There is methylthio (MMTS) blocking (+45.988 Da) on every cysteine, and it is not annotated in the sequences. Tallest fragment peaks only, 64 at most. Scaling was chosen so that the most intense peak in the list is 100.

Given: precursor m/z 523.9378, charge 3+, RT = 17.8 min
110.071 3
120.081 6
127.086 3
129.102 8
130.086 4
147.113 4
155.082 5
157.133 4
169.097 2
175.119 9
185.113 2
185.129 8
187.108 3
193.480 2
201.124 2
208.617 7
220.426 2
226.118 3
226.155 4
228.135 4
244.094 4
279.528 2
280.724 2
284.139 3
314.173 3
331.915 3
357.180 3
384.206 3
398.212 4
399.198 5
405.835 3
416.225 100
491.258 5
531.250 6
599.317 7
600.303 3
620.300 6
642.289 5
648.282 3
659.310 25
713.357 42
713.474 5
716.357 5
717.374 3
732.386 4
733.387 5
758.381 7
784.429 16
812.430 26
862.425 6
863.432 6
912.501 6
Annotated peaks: b(2)-NH3^2 127.086, internal PG 155.082, y(1) 175.119, y(4)^2 208.617, internal VQ 228.135, internal QD 244.094, b(6)^2 357.180, y(4)-H2O 398.212, y(4)-NH3 399.198, y(4) 416.225, y(5) 531.250, b(5) 599.317, y(6)-NH3 642.289, y(6) 659.310, b(6) 713.357, y(7) 758.381, a(7) 784.429, b(7) 812.430
Likeliest peptide: LREEANVVQDPGSR
Certainty: 99%
Calculated monoisotopic mass: 1568.7907 Da
Precursor mass error: +0.6 ppm
Cleavages seen: 7 of 13
From protein: Phenoloxidase subunit 1-like (LOC103506840, A0A3Q0IMZ9)
Position in protein: 205-218
Organism: Diaphorina citri
Measured neutral mass: 1568.792 Da

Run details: The sample material stems from Diaphorina citri. Proteolysis: trypsin. Instrument of acquisition: Q Exactive.